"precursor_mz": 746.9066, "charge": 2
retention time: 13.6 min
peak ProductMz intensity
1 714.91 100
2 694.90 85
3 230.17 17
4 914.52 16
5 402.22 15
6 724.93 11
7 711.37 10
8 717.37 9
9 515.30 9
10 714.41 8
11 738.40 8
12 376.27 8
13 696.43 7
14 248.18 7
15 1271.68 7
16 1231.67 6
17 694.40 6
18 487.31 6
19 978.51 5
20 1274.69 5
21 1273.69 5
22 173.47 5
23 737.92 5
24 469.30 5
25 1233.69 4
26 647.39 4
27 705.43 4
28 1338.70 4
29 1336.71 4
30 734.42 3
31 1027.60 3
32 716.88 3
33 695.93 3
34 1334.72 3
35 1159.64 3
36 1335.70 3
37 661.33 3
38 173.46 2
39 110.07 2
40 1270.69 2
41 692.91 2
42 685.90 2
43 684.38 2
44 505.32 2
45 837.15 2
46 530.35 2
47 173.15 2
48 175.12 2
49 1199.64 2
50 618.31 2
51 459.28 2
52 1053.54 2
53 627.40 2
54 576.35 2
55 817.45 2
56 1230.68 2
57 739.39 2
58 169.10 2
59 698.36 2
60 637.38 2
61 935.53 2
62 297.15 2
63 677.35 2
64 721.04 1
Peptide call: [TMT6plex]-GDIPM[Oxidation]SAAEK[TMT6plex]
Confidence: 90%
Monoisotopic mass: 1491.8009 Da | Cleavages seen: 7 of 9 | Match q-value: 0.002 | From protein: AP-1 complex subunit mu-1-like protein (CTHT_0050630, G0SD31) | Protein positions: 22-31 | Protein's organism: Chaetomium thermophilum | Observed mass: 1491.799 Da | Order not fixed by the main ion series: G1-D2, P4-M5
Marked peaks: 714.91 = prec-64^2+, 230.17 = tag ion, 914.52 = y7-64, 402.22 = b2, 515.30 = b3, 738.40 = prec-17^2+, 376.27 = y1, 487.31 = a3, 978.51 = y7, 647.39 = y4, 734.42 = y5, 1027.60 = y8-64, 505.32 = y2, 1053.54 = b9-64, 576.35 = y3, 817.45 = y6-64

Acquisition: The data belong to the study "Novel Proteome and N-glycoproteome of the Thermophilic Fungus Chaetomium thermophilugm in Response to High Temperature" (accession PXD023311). Origin (species): Thermochaetoides thermophila. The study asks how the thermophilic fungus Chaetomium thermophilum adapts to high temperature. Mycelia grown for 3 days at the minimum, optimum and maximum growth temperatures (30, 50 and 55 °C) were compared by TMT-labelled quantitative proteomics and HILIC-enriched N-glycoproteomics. Recorded for this sample: strain: CGMCC 3.17990; material: mycelium; medium: CCM medium; time: 3 days growth; temperature: 30, 50 and 55 °C mixed in one TMT set; fraction: 9. The digesting enzyme was trypsin. Mass spectrometer Q Exactive Plus, fragmentation HCD.